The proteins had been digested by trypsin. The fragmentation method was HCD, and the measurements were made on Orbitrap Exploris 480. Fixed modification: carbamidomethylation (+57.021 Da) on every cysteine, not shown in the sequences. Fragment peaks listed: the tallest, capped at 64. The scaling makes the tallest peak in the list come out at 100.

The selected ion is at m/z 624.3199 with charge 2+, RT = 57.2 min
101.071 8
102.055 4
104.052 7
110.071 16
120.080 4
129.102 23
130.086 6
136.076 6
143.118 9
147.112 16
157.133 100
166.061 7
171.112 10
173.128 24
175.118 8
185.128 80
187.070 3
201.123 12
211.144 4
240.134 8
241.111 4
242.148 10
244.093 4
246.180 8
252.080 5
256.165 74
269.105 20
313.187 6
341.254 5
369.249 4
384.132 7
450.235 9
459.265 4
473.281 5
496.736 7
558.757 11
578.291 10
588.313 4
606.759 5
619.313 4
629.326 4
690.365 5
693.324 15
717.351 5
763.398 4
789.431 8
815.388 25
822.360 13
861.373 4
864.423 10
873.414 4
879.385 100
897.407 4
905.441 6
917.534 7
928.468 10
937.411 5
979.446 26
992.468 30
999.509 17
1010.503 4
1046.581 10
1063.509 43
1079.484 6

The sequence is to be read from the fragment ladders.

With m/z 624.3199 and charge 2+, the precursor has a neutral mass of 1246.625 Da.

The y ions, taken from the C-terminus, build up from water plus a proton (19.018):
y1 147.112: +128.094 = K
y2 246.180: +99.068 = V
y4 450.235: +204.055 = maybe G + M(+15.99); order not shown
y5 578.291: +128.056 = Q
y6 693.324: +115.033 = D
y7 822.360: +129.036 = E
y8 879.385: +57.025 = G
y9 992.468: +113.083 = L/I
y10 1063.509: +71.041 = A
Mass difference, last y ion to MH+: 184.12 = maybe A + L/I; order not shown

b ladder (N-terminus first), start = proton (1.007):
b2 185.128: +184.121 = maybe A + L/I; order not shown
b3 256.165: +71.037 = A
b4 369.249: +113.084 = L/I

Combined: (184.121 Da)ALGEDQ(204.055 Da)VK. These steps give only the mass of each gap. Read L as L or I.

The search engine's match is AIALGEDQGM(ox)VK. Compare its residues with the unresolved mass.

184.121: AI, 184.121 by calculation
204.055: GM(ox), 204.057 by calculation
Whole peptide: calculated 1246.623 Da, measured 1246.625.

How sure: high
Ions assigned:
101.071 → Imm-Q
102.055 → Imm-E
104.052 → Imm-M
129.102 → y1-H2O
130.086 → y1-NH3
147.112 → y1
157.133 → a2
185.128 → b2
187.070 → int(GE)
244.093 → int(DQ)
246.180 → y2
256.165 → b3
341.254 → a4
369.249 → b4
450.235 → y4
496.736 → y9++
578.291 → y5
629.326 → y6-CH4SO
693.324 → y6
815.388 → y8-CH4SO
822.360 → y7
861.373 → y8-H2O
879.385 → y8
928.468 → y9-CH4SO
992.468 → y9
999.509 → y10-CH4SO
1063.509 → y10
Probably co-isolated: AVAAGM(ox)NPM(ox)DLK (2+), giving b2 171.112, b3 242.148, b4 313.187, y5 619.313, y8 937.411, y10 1079.484